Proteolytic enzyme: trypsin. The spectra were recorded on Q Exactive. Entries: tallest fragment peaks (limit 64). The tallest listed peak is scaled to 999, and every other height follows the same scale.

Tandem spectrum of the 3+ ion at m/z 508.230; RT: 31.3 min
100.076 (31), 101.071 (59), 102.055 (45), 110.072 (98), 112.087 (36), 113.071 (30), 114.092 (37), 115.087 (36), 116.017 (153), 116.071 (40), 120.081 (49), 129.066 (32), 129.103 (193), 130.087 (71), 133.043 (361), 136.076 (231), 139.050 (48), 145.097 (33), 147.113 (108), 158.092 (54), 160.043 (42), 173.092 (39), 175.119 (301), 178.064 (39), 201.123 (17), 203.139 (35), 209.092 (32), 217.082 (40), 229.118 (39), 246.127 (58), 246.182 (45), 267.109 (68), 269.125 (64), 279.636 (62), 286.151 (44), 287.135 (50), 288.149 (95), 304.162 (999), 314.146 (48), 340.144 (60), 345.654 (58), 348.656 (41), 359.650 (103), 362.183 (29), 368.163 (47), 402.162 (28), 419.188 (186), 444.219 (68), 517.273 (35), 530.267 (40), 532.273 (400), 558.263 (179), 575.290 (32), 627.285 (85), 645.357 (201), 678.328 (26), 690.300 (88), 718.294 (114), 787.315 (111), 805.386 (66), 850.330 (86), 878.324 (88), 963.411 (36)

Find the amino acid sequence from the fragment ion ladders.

Precursor: m/z 508.230; charge: 3+; neutral mass: 1521.668 Da.

y series, read from the C-terminus, beginning at water plus a proton (19.018):
y1 175.119: +156.101 = R
y2 304.162: +129.043 = E
y3 419.188: +115.026 = D
y4 532.273: +113.085 = L/I
y5 645.357: +113.084 = L/I
y6 805.386: +160.029 = C(+57.02)
Gap between the last y ion and the whole peptide (MH+): 717.29 = unidentified residues

Take a proton (1.007) as the start and read the b series from the N-terminus:
b2 173.092: +172.085 = a gap that may be A + T (this step gives no order)
b4 444.219: +271.127 = a gap that may be D + R (this step gives no order)
b5 558.263: +114.044 = N
b6 718.294: +160.031 = C(+57.02)
b7 878.324: +160.030 = C(+57.02)

The steps fix (172.085 Da)(271.127 Da)NC[+57.0215]C[+57.0215]LLDER, where a mass stands for residues that they leave open. Mass does not tell L from I, so L stands for either.

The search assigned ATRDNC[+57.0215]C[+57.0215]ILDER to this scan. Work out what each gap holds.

The gap of 172.085 is AT, calculated 172.085.
The gap of 271.127 is RD, calculated 271.128.
Peptide mass: 1521.666 Da (calculated).

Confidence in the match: 99%
Labelled peaks: 102.055: imm E | 112.087: imm R-NH3 | 133.043: imm C(cam) | 145.097: a2 | 158.092: y1-NH3 | 173.092: b2 | 175.119: y1 | 201.123: int(LD-CO) | 229.118: int(LD) | 279.636: b5²⁺ | 286.151: y2-H2O | 287.135: y2-NH3 | 304.162: y2 | 359.650: b6²⁺ | 402.162: y3-NH3 | 419.188: y3 | 444.219: b4 | 530.267: a5 | 532.273: y4 | 558.263: b5 | 645.357: y5 | 690.300: a6 | 718.294: b6 | 805.386: y6 | 850.330: a7 | 878.324: b7